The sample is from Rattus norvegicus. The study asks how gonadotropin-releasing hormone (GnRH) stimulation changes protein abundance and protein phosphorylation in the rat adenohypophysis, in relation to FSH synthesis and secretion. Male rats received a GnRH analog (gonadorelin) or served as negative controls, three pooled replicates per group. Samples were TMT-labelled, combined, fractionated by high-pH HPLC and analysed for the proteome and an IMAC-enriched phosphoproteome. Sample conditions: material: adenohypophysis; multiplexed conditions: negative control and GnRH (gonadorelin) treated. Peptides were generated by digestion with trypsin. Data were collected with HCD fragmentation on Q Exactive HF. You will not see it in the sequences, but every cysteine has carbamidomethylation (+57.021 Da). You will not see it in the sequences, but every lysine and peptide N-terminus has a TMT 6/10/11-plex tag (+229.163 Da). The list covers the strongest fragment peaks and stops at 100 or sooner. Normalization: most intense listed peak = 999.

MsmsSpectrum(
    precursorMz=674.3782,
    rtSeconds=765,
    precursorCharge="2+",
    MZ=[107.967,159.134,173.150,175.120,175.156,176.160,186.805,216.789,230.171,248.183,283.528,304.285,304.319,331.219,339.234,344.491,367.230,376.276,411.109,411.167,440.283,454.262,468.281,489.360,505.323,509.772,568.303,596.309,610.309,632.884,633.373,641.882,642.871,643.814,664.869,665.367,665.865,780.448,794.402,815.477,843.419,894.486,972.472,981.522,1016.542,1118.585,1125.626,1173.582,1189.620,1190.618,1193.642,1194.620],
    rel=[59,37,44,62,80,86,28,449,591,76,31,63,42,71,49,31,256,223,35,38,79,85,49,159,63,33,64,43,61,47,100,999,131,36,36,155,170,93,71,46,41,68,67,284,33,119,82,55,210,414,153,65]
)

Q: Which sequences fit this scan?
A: HSNFQEK (confident)

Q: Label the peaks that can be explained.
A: 376.276: y1, 505.323: y2, 633.373: y3, 780.448: y4, 894.486: y5, 981.522: y6, 367.230: b1, 454.262: b2, 568.303: b3, 843.419: b5, 972.472: b6, 339.234: a1, 665.367: prec-18^2, 665.865: prec-17^2, 230.171: cleaved tag

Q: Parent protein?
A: SEC23-interacting protein (Sec23ip, A6IA18), residues 614 to 620.